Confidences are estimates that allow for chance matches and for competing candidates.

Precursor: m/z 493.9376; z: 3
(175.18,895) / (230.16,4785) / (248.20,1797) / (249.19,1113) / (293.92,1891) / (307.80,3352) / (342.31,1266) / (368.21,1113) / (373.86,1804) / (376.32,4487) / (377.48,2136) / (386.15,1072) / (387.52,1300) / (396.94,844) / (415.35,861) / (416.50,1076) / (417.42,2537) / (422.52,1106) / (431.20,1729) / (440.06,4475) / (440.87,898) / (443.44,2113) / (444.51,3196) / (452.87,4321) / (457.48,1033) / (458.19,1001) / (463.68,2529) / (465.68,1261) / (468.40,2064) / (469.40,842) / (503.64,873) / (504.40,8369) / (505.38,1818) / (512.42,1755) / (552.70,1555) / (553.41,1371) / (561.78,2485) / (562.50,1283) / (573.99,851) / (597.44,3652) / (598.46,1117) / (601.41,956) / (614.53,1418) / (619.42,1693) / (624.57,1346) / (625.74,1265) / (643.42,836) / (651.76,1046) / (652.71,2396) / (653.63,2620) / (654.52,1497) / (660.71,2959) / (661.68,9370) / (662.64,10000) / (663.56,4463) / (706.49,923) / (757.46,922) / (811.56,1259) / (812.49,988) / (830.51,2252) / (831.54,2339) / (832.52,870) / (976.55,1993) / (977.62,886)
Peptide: (tmt)-RVEC(cam)SDQK(tmt)
Estimated probability: 99%
Mods: a TMT 6/10/11-plex tag on the N-terminus, carbamidomethylation on C4 and a TMT 6/10/11-plex tag on K8
Molecular formula: C55[13C]8H108N16[15N]2O20S
Calculated monoisotopic mass: 1478.7917 Da
Bonds covered: 6 of 7
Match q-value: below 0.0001
Order taken from the database: V2-E3
Labelled peaks: [(504.40, "y2"), (376.32, "y1"), (597.44, "b3-NH3"), (307.80, "b3++"), (468.40, "b2-NH3"), (976.55, "b6"), (505.38, "y2 isotope"), (431.20, "b5++"), (619.42, "y3"), (614.53, "b3"), (598.46, "b3-NH3 isotope"), (386.15, "b1"), (457.48, "a2"), (601.41, "y3-H2O"), (706.49, "y4"), (977.62, "b6 isotope"), (469.40, "b2-NH3 isotope")]

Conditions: This one is from Mus musculus. Experimental condition: strain: C57BL/6 background; material: tibialis anterior muscle; health: mixed: healthy and Duchenne muscular dystrophy models; time: 16 weeks of age; multiplexed genotypes: wild type, mdx, mdx52 (3 mice each). The digesting enzyme was trypsin. Recorded with CID fragmentation (instrument: Q Exactive). Fragment tolerance: 0.5 m/z.